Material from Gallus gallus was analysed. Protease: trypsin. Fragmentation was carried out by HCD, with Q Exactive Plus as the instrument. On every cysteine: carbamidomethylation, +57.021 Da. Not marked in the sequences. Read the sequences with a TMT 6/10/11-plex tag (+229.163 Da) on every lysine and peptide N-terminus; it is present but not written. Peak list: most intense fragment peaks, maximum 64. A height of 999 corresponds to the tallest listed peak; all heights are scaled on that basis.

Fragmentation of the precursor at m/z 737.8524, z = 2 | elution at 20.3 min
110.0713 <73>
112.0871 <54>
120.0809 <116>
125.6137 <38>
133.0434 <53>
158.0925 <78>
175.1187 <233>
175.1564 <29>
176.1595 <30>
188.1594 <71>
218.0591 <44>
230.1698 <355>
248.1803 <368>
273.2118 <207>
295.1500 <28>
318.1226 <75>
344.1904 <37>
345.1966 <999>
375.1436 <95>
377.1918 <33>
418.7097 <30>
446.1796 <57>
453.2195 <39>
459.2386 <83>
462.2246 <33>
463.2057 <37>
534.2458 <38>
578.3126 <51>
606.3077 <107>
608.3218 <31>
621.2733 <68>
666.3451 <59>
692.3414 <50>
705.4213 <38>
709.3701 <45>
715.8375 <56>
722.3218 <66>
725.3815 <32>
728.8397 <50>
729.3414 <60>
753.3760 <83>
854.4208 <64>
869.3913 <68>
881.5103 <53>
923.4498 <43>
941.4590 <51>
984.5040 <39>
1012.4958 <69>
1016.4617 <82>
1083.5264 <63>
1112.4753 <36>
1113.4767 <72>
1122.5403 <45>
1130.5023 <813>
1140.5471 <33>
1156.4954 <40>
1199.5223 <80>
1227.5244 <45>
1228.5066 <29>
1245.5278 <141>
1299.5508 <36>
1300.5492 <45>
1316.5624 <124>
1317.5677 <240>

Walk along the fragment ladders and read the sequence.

The precursor's neutral mass is 1473.690 Da, given m/z 737.8524 and charge 2+.

y ladder from the C-terminus, baseline water + proton = 19.018:
y1 175.1187: +156.1009 = R
y? 463.2057: +288.0870 = a gap that may be C(+57.02) + Q (this step gives no order)
y? 534.2458: +71.0401 = A
y? 621.2733: +87.0275 = S
y? 722.3218: +101.0485 = T
y? 869.3913: +147.0695 = F
y? 1016.4617: +147.0704 = F
y? 1130.5023: +114.0406 = N
What is left from the last y ion to MH+: 344.20 = perhaps D, after taking off the terminal +229.16

b series from the N-terminal end, starting value H+ (1.007):
b1 345.1966: +344.1893 = perhaps D, after taking off the terminal +229.16
b2 459.2386: +114.0420 = N
b3 606.3077: +147.0691 = F
b4 753.3760: +147.0683 = F
b5 854.4208: +101.0448 = T
b6 941.4590: +87.0382 = S
b7 1012.4958: +71.0368 = A
b8 1083.5264: +71.0306 = A
b9 1140.5471: +57.0207 = G
What remains between the final b ion and the whole peptide (MH+, less water)? 316.14 = a gap that may be C(+57.02) + R (this step gives no order)

Given the precursor mass, the b ion at 1140.5471 and the y ion at 175.1187 break bonds that are 160.04 apart: C(+57.02)

What the steps support is [gap 344.1893]NFFTSAAGCR; they leave the rest open.

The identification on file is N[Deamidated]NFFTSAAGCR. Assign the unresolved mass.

344.1893: [TMT6plex]-N[Deamidated], 344.190 by calculation
The whole peptide comes to 1473.687 Da, against 1473.690 measured.

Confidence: secure
Peak annotations: 112.0871 = immonium R-NH3; 120.0809 = immonium F; 133.0434 = immonium C(cam); 158.0925 = y1-NH3; 175.1187 = y1; 218.0591 = internal GC; 230.1698 = intact tag; 318.1226 = y2-NH3; 345.1966 = b1; 375.1436 = y3-NH3; 446.1796 = y4-NH3; 459.2386 = b2; 463.2057 = y4; 534.2458 = y5; 578.3126 = a3; 606.3077 = b3; 621.2733 = y6; 722.3218 = y7; 725.3815 = a4; 728.8397 = parent-H2O++; 729.3414 = parent-NH3++; 753.3760 = b4; 854.4208 = b5; 869.3913 = y8; 923.4498 = b6-H2O; 941.4590 = b6; 1012.4958 = b7; 1016.4617 = y9; 1083.5264 = b8; 1113.4767 = y10-NH3; 1122.5403 = b9-H2O; 1130.5023 = y10; 1140.5471 = b9